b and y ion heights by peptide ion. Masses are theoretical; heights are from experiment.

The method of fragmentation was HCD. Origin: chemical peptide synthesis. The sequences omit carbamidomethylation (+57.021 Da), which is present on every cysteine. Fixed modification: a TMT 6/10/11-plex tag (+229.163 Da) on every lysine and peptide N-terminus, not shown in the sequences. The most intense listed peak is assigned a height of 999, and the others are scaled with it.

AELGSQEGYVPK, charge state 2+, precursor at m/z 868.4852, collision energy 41
301.21  280 b1+
376.28  220 y1+
430.25  609 b2+
473.33  999 y2+
543.33  200 b3+
572.40  60 y3+
600.36  190 b4+
687.39  140 b5+
792.48  30 y5+
815.45  110 b6+
944.49  110 b7+
1001.51  200 b8+
1164.57  80 b9+
1263.64  20 b10+

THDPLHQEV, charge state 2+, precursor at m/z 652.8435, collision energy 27
118.09  50 y1+
375.19  170 y3+
465.75  330 b6++
468.28  50 b2+
512.25  290 y4+
529.78  889 b7++
583.30  979 b3+
594.30  999 b8++
722.38  559 y6+
793.44  330 b5+
837.41  30 y7+
930.50  300 b6+

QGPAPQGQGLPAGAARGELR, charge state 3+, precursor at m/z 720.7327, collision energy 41
175.12  290 y1+
288.20  529 y2+
358.23  320 b1+
415.25  260 b2+
417.25  10 y3+
474.27  100 y4+
499.28  190 y10++
512.30  60 b3+
555.82  20 y11++
583.34  999 b4+
584.33  230 y12++
648.36  10 y13++
676.87  60 y14++
680.39  20 b5+
740.90  20 y15++
789.43  160 y16++
808.45  130 b6+
824.95  20 y17++
829.46  20 y8+
843.97  20 b16++
865.47  90 b7+
873.47  90 y18++
900.50  10 y9+
901.98  180 y19++
937.00  60 b18++
993.53  100 b8+
997.55  170 y10+
1050.55  120 b9+
1163.64  30 b10+
1167.66  20 y12+
1352.74  10 y14+

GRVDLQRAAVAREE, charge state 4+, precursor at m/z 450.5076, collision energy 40
148.06  80 y1+
222.15  210 b2++
287.19  190 b1+
329.20  999 b4++
352.22  110 b7+++
385.74  210 b5++
399.57  80 b9+++
432.60  90 b10+++
449.77  280 b6++
456.28  170 b11+++
504.24  370 y4+
508.31  50 b12+++
515.28  100 y9++
571.82  380 y10++
603.31  240 y5+
629.33  190 y11++
648.39  60 b10++
657.39  50 b4+
674.35  260 y6+
745.38  200 y7+

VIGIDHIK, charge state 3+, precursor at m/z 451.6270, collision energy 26
313.71  480 y3++
329.24  50 b1+
371.23  160 y4++
376.28  999 y1+
427.77  10 y5++
432.76  979 b6++
442.32  40 b2+
456.28  20 y6++
489.30  100 b7++
489.36  669 y2+
499.34  180 b3+
512.82  40 y7++
612.43  140 b4+
626.42  70 y3+
727.46  809 b5+
741.45  30 y4+
864.51  80 b6+

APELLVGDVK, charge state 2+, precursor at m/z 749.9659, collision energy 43
301.21  999 b1+
376.28  460 y1+
398.26  60 b2+
475.34  909 y2+
527.30  519 b3+
590.37  100 y3+
640.39  410 b4+
647.39  470 y4+
746.46  290 y5+
753.47  300 b5+
852.54  110 b6+
859.55  150 y6+
909.56  30 b7+
972.63  80 y7+
1024.59  150 b8+
1101.67  20 y8+
1123.66  20 b9+
1198.72  170 y9+

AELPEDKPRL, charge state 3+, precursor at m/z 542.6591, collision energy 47
132.10  30 y1+
288.20  20 y2+
301.21  290 b1+
371.76  250 y4++
385.26  160 y3+
429.27  50 y5++
430.25  999 b2+
542.32  160 y7++
543.33  509 b3+
598.86  30 y8++
621.36  50 b7++
640.39  10 b4+
669.89  20 b8++
742.51  70 y4+
769.43  50 b5+
857.54  30 y5+
884.46  170 b6+
1083.64  150 y7+

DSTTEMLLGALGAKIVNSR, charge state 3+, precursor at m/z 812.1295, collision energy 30
175.12  340 y1+
262.15  191 y2+
345.20  574 b1+
376.19  298 y3+
432.23  213 b2+
473.31  74 y6++
475.26  255 y4+
508.82  255 y7++
533.28  181 b3+
537.34  542 y8++
588.35  255 y5+
593.88  468 y9++
629.40  276 y10++
634.32  138 b4+
657.91  744 y11++
714.45  595 y12++
763.37  999 b5+
770.99  213 y13++
836.51  648 y14++
894.41  744 b6+
901.03  170 y15++
924.02  330 b14++
945.60  213 y6+
951.56  106 y16++
980.56  308 b15++
1002.08  138 y17++
1007.49  861 b7+
1016.64  96 y7+
1030.10  276 b16++
1045.60  319 y18++
1073.66  723 y8+
1087.12  128 b17++
1120.58  213 b8+
1130.63  330 b18++
1186.75  202 y9+
1248.63  170 b10+
1257.78  128 y10+
1314.81  414 y11+
1427.89  138 y12+

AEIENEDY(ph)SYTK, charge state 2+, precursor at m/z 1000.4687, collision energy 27
301.21  380 b1+
376.28  629 y1+
430.25  819 b2+
477.32  400 y2+
543.33  699 b3+
640.39  200 y3+
672.38  649 b4+
727.42  220 y4+
786.42  320 b5+
915.46  310 b6+
970.45  859 y5+
1030.49  999 b7+
1085.48  230 y6+
1214.52  90 y7+
1273.52  130 b8+
1328.56  310 y8+
1360.55  80 b9+
1457.60  200 y9+
1570.69  220 y10+

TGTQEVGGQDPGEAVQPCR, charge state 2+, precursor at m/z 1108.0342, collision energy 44
175.12  180 y1+
331.22  180 b1+
335.15  30 y2+
388.24  150 b2+
432.20  240 y3+
489.29  190 b3+
560.26  50 y4+
617.35  260 b4+
659.33  40 y5+
730.37  210 y6+
746.39  410 b5+
845.46  130 b6+
859.41  20 y7+
902.48  70 b7+
916.43  20 y8+
959.50  40 b8+
1013.48  999 y9+
1087.56  50 b9+
1202.59  130 b10+
1370.61  10 y13+
1469.68  20 y14+

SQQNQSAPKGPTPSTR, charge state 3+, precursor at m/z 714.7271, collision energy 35
175.12  450 y1+
276.17  60 y2+
317.20  140 b1+
445.26  190 b2+
460.25  230 y4+
573.32  250 b3+
585.35  859 y9++
620.86  160 y10++
658.35  130 y6+
664.38  150 y11++
687.36  250 b4+
714.40  999 b9++
728.41  60 y12++
742.91  130 b10++
785.43  70 y13++
815.42  200 b5+
841.96  260 b12++
849.46  110 y14++
902.45  270 b6+
913.49  70 y15++
934.01  70 b14++
973.49  470 b7+
984.53  340 b15++
1072.63  70 y8+
1169.68  360 y9+
1240.72  90 y10+
1327.75  60 y11+

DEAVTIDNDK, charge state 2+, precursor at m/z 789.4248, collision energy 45
345.20  729 b1+
376.28  669 y1+
474.24  999 b2+
491.30  80 y2+
517.29  290 y7++
545.28  919 b3+
605.35  210 y3+
644.35  360 b4+
720.37  110 y4+
745.39  180 b5+
833.46  40 y5+
858.48  20 b6+
934.50  70 y6+
973.50  60 b7+
1033.57  20 y7+
1104.61  10 y8+
1202.57  10 b9+

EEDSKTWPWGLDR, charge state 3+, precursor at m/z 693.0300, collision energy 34
175.12  999 y1+
290.15  40 y2+
359.21  150 b1+
372.20  30 y6++
403.23  20 y3+
460.25  120 y4+
488.26  100 b2+
524.29  150 b5++
574.81  310 b6++
603.28  589 b3+
646.33  110 y5+
667.85  559 b7++
690.31  30 b4+
716.38  40 b8++
737.90  639 y10++
743.38  350 y6+
795.42  130 y11++
809.42  90 b9++
837.93  120 b10++
859.94  90 y12++
894.47  50 b11++
951.99  350 b12++
1030.51  30 y8+

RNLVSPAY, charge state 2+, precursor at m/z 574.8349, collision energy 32
182.08  370 y1+
253.12  210 y2+
350.17  749 y3+
356.74  260 b4++
400.25  609 b5++
437.20  290 y4+
448.78  380 b6++
484.30  999 b7++
500.31  90 b2+
613.40  190 b3+
712.47  460 b4+
799.50  629 b5+
967.59  210 b7+